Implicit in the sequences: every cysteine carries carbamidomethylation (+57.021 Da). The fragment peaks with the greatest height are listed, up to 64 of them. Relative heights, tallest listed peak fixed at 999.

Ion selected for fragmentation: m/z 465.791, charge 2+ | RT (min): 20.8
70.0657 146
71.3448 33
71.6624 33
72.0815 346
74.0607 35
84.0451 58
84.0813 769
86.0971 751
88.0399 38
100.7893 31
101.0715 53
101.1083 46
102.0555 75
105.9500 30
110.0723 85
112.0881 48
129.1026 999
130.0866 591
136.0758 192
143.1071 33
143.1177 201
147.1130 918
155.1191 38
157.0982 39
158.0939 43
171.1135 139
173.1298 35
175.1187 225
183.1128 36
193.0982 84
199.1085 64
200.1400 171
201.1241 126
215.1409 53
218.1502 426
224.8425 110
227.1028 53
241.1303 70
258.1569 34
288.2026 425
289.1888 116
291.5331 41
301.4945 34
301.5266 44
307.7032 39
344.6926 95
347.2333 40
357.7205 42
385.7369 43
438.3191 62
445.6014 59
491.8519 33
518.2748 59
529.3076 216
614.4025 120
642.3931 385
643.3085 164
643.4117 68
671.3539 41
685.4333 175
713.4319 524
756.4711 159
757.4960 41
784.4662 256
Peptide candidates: {"TRVTALAAK": "99%"}
Modifications: none; Explained intensity: 69%; Bond coverage: 5 of 8; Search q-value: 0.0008
Interpreted peaks:
70.0657 146 unknown
71.3448 33 unknown
71.6624 33 unknown
72.0815 346 imm V
74.0607 35 a1
84.0451 58 unknown
84.0813 769 imm K-NH3
86.0971 751 imm L/I
88.0399 38 unknown
100.7893 31 unknown
101.0715 53 unknown
101.1083 46 imm K
102.0555 75 unknown
105.9500 30 unknown
110.0723 85 unknown
112.0881 48 imm R-NH3
129.1026 999 y1-H2O
130.0866 591 y1-NH3
136.0758 192 unknown
143.1071 33 unknown
143.1177 201 unknown
147.1130 918 y1
155.1191 38 unknown
157.0982 39 unknown
158.0939 43 unknown
171.1135 139 unknown
173.1298 35 unknown
175.1187 225 unknown
183.1128 36 unknown
193.0982 84 unknown
199.1085 64 unknown
200.1400 171 y2-H2O
201.1241 126 y2-NH3
215.1409 53 unknown
218.1502 426 y2
224.8425 110 unknown
227.1028 53 unknown
241.1303 70 b2-NH3
258.1569 34 b2
288.2026 425 unknown
289.1888 116 y3
291.5331 41 unknown
301.4945 34 unknown
301.5266 44 unknown
307.7032 39 unknown
344.6926 95 unknown
347.2333 40 unknown
357.7205 42 unknown
385.7369 43 unknown
438.3191 62 unknown
445.6014 59 unknown
491.8519 33 unknown
518.2748 59 unknown
529.3076 216 b5
614.4025 120 a6
642.3931 385 b6
643.3085 164 unknown
643.4117 68 unknown
671.3539 41 unknown
685.4333 175 a7
713.4319 524 b7
756.4711 159 a8
757.4960 41 unknown
784.4662 256 b8

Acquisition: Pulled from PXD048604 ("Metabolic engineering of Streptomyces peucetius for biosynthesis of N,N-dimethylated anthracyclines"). In terms of species, the sample is from Streptomyces peucetius subsp. caesius. For digestion, trypsin was used. The spectra come from Q Exactive HF, and fragmentation was by HCD.